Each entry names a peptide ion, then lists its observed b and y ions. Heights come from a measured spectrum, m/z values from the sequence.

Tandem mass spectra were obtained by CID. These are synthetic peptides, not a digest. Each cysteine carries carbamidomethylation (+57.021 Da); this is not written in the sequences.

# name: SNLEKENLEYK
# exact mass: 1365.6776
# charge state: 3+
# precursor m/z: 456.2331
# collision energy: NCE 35
m/z	相対強度 (%)	帰属
202.082	29	b2
276.655	3	y4^2
310.176	16	y2
315.166	8	b3
333.676	5	y5^2
398.198	1	y6^2
408.198	1	b7^2
439.219	33	y3
462.245	15	y7^2
526.767	37	y8^2
529.262	4	b9^2
552.303	9	y4
583.309	100	y9^2
640.330	7	y10^2
666.346	4	y5
795.388	2	y6
END

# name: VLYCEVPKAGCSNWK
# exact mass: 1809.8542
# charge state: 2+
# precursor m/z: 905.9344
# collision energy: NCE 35
m/z	相対強度 (%)	帰属
333.192	2	y2
411.682	1	y7^2
475.729	1	y8^2
524.256	2	y9^2
534.267	3	y4
536.254	2	b4
638.311	2	y11^2
639.305	2	b11^2
665.296	10	b5
694.298	2	y5
718.326	14	y12^2
739.842	2	b13^2
751.319	13	y6
764.365	16	b6
799.858	37	y13^2
822.356	10	y7
832.882	3	b14^2
856.400	9	y14^2
861.417	4	b7
950.451	4	y8
1047.504	100	y9
1060.550	6	b9
1146.572	17	y10
1275.615	7	y11
1277.602	2	b11
1435.646	4	y12
1478.677	4	b13
1598.709	2	y13
END

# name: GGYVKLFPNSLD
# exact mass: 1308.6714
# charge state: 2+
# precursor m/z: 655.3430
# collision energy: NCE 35
m/z	相対強度 (%)	帰属
247.129	2	y2
278.114	3	b3
377.182	7	b4
448.204	1	y4
488.766	3	b9^2
505.277	5	b5
532.282	11	b10^2
545.257	89	y5
588.824	39	b11^2
598.322	2	y10^2
618.361	33	b6
626.832	2	y11^2
692.325	35	y6
765.429	100	b7
805.409	9	y7
862.482	3	b8
933.504	10	y8
976.525	4	b9
1032.572	3	y9
1063.557	11	b10
END

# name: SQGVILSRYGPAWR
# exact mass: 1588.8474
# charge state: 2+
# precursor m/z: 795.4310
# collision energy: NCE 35
m/z	相対強度 (%)	帰属
273.119	31	b3
361.198	8	y2
372.188	18	b4
432.235	4	y3
453.241	4	y7^2
485.272	9	b5
496.757	5	y8^2
502.780	3	b9^2
529.288	32	y4
531.291	3	b10^2
553.299	9	y9^2
579.817	1	b11^2
586.310	57	y5
598.356	10	b6
609.841	12	y10^2
615.336	3	b12^2
659.375	13	y11^2
685.388	6	b7
687.886	39	y12^2
708.375	8	b13^2
749.373	100	y6
751.915	17	y13^2
841.489	47	b8
905.474	5	y7
992.506	17	y8
1004.552	30	b9
1061.574	34	b10
1105.590	12	y9
1158.627	30	b11
1218.674	9	y10
1229.664	40	b12
1317.743	3	y11
1374.764	1	y12
1415.743	86	b13
END

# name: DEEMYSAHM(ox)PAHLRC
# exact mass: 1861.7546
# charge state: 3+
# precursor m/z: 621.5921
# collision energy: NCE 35
m/z	相対強度 (%)	帰属
179.048	2	y1
245.077	20	b2
293.150	2	y4^2
328.668	1	y5^2
335.150	2	y2
374.119	27	b3
377.195	3	y6^2
448.234	5	y3
450.713	6	y7^2
505.160	10	b4
519.242	22	y8^2
554.761	17	y9^2
555.697	7	b9^2
585.293	20	y4
598.277	50	y10^2
604.223	10	b10^2
639.742	3	b11^2
656.330	4	y5
668.223	6	b5
679.808	100	y11^2
708.271	5	b12^2
745.328	81	y12^2
753.382	21	y6
755.255	4	b6
764.813	2	b13^2
809.850	90	y13^2
826.292	2	b7
842.864	8	b14^2
900.418	5	y7
963.351	2	b8
1110.387	1	b9
END

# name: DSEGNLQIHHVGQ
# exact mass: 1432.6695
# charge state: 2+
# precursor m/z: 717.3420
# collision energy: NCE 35
m/z	相対強度 (%)	帰属
303.166	7	y3
332.109	2	b3
389.130	2	b4
440.225	38	y4
466.259	7	y8^2
503.173	6	b5
523.281	7	y9^2
551.791	57	y10^2
566.263	39	b10^2
577.284	79	y5
616.257	61	b6
644.307	43	b12^2
659.829	100	y12^2
690.368	67	y6
744.316	8	b7
818.427	41	y7
857.400	14	b8
931.511	34	y8
994.459	25	b9
1045.554	8	y9
1102.575	14	y10
1131.518	28	b10
1230.586	11	b11
1231.618	6	y11
1287.608	8	b12
END

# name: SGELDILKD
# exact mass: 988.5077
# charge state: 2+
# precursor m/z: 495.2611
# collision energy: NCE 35
m/z	相対強度 (%)	帰属
145.061	4	b2
244.658	5	y4^2
262.140	50	y2
274.103	26	b3
358.713	4	y6^2
375.224	32	y3
387.187	20	b4
423.234	7	y7^2
428.742	30	b8^2
451.745	4	y8^2
488.308	26	y4
502.214	10	b5
603.335	51	y5
615.298	29	b6
716.419	50	y6
728.383	100	b7
845.461	13	y7
856.477	27	b8
902.483	2	y8
END

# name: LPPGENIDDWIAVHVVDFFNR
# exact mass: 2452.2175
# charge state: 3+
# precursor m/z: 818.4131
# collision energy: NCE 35
m/z	相対強度 (%)	帰属
494.261	1	b5
517.264	3	y8^2
583.299	7	y4
602.317	2	y10^2
698.326	3	y5
751.899	6	y12^2
779.388	4	b14^2
797.394	8	y6
809.412	9	y13^2
866.926	3	y14^2
878.457	2	b16^2
896.462	5	y7
923.468	2	y15^2
935.970	6	b17^2
951.442	2	b9
980.489	4	y16^2
1033.521	5	y8
1045.010	1	y17^2
1073.521	4	y18^2
1122.048	100	y19^2
1132.590	2	y9
1137.521	2	b10
1170.574	2	y20^2
1203.627	2	y10
1250.605	1	b11
END

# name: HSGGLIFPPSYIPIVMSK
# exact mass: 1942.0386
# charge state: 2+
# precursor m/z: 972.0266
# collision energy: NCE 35
m/z	相対強度 (%)	帰属
365.185	3	y3
452.225	5	b5
464.254	4	y4
565.309	17	b6
616.341	3	y11^2
635.335	1	b12^2
674.391	22	y6
683.861	1	b13^2
712.378	55	b7
740.403	2	b14^2
787.475	3	y7
789.938	4	b15^2
809.430	3	b8
855.458	1	b16^2
898.974	1	b17^2
950.538	3	y8
1037.570	2	y9
1134.623	6	y10
1156.579	3	b11
1231.676	100	y11
1269.663	23	b12
1378.744	36	y12
1479.799	4	b14
1491.828	8	y13
1578.868	5	b15
1604.912	1	y14
1661.933	2	y15
1709.908	2	b16
1718.955	6	y16
END

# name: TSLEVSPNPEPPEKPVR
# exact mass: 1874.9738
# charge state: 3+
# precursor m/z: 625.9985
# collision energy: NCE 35
m/z	相対強度 (%)	帰属
274.187	2	y2
302.171	2	b3
363.219	2	y6^2
371.240	1	y3
411.745	15	y7^2
431.214	11	b4
499.335	1	y4
524.793	5	y9^2
530.282	16	b5
581.814	5	y10^2
617.314	11	b6
630.341	3	y11^2
673.857	100	y12^2
723.391	64	y13^2
725.430	2	y6
787.912	38	y14^2
822.483	10	y7
828.410	1	b8
844.454	25	y15^2
887.970	1	y16^2
1048.579	3	y9
1054.505	2	b10
END